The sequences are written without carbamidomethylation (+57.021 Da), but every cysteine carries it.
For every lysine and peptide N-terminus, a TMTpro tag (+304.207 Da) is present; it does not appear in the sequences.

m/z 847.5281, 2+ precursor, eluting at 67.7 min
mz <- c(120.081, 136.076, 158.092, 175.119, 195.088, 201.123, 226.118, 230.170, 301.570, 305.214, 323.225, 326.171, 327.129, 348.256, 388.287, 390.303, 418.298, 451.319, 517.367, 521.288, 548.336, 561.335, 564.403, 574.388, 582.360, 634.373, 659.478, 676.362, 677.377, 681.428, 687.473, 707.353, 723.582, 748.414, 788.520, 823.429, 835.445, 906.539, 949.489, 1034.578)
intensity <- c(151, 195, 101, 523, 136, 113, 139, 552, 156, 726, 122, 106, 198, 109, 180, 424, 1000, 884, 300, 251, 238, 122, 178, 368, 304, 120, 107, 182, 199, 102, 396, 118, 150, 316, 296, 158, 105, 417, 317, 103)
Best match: LVGITPQVMK
Confidence: 99%
Elemental formula: C65[13C]14H138N14[15N]4O19S | Calculated mass: 1693.0457 Da | Bonds covered: 8 of 9 | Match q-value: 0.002 | Order taken from the database: P6-Q7
Fragment ions:
451.32: y1
582.36: y2
681.43: y3
906.54: y5
418.30: b1
517.37: b2
574.39: b3
687.47: b4
788.52: b5
390.30: a1
659.48: a4
226.12: PQ internal
305.21: whole tag

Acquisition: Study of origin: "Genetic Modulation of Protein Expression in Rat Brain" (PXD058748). The sample was sourced from Rattus norvegicus. The sample: material: whole brain. Protein cleavage by trypsin. The fragmentation method was HCD, and the measurements were made on Orbitrap Fusion.